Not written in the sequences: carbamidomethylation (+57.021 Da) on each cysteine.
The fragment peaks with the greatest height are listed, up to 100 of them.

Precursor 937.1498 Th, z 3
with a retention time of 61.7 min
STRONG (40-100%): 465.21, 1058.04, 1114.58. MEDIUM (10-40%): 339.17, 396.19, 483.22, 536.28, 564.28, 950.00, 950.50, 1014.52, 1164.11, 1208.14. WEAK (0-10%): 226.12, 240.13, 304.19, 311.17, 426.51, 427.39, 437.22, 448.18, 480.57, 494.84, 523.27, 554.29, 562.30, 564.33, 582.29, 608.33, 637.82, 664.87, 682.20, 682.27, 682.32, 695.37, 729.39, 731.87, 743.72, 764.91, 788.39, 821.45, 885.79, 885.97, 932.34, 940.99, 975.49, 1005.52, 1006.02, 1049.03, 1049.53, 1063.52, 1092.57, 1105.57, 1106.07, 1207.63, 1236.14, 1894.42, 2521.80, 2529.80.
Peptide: (-17.03)-QNLGSVLSEQELAELGLTRPETSAQR - firm
Precursor error: +0.8 ppm
Share of listed intensity explained: 91%
Source protein: Sll1835 protein (sll1835, P73111)
Protein positions: 86-111
Protein's organism: Synechocystis sp.
Measured neutral mass: 2808.428 Da
Order not shown by the fragments: Q1-L3, G16-L17, T18-R19, P20-E21, T22-R26
Peak identities: 311.17 = a3; 339.17 = b3; 396.19 = b4; 465.21 = b5-18; 483.22 = b5; 523.27 = y9(2+); 554.29 = a6; 562.30 = y5; 564.28 = b6-18; 582.29 = b6; 608.33 = y11(2+); 664.87 = y12(2+); 695.37 = b7; 729.39 = y13(2+); 764.91 = y14(2+); 788.39 = y7; 821.45 = y15(2+); 885.97 = y16(2+); 940.99 = y17-18(2+); 950.00 = y17(2+); 950.50 = y17(2+) 13C; 1005.52 = y18-18(2+); 1006.02 = y18-17(2+); 1014.52 = y18(2+); 1049.03 = y19-18(2+); 1049.53 = y19-17(2+); 1058.04 = y19(2+); 1105.57 = y20-18(2+); 1106.07 = y20-17(2+); 1114.58 = y20(2+); 1164.11 = y21(2+); 1207.63 = y22(2+); 1208.14 = y22(2+) 13C; 1236.14 = y23(2+)

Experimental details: Taxonomy: Synechocystis sp. PCC 6803 substr. GT-I. Sample details: strain: PCC 6803 substrain GT-I; material: cells; medium: BG-11; setting: turbidostat photobioreactor, artificial day-night light regime, 7% CO2. Protein cleavage by trypsin. Acquisition details: instrument Q Exactive HF, fragmentation HCD.